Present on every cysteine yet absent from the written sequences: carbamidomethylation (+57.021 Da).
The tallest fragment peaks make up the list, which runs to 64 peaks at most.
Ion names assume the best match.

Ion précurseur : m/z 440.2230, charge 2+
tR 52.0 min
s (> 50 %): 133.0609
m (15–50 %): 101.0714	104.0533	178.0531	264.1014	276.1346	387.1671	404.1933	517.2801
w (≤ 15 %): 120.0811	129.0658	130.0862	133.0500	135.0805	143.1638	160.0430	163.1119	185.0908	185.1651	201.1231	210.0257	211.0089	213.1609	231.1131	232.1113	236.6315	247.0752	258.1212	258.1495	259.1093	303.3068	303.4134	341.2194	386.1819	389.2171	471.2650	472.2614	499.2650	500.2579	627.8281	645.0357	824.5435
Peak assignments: a1 101.07; immonium M 104.05; immonium F 120.08; y1 133.06; internal IV-CO 185.17; internal IV 213.16; y2-NH3 247.08; b2-H2O 258.12; b2-NH3 259.11; y2 264.10; b2 276.13; internal QIV 341.22; b3-H2O 386.18; b3-NH3 387.17; internal FQI 389.22; b3 404.19; internal QIVM 472.26; b4-H2O 499.27; b4 517.28
Peptide call: QFQIVMN
Confidence: 0.98
Close rivals: none close
Chemical formula: C39H62N10O11S
Monoisotopic mass: 878.4320 Da
Share of listed intensity explained: 73%
Backbone bonds with an ion: 5 of 6
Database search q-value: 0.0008
Observed mass: 878.431 Da
Termini: one end was not made by the enzyme
Stretches of unproven order: Q1-F2

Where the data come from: Proteins were digested with trypsin. The fragmentation method was HCD, and the measurements were made on Q Exactive.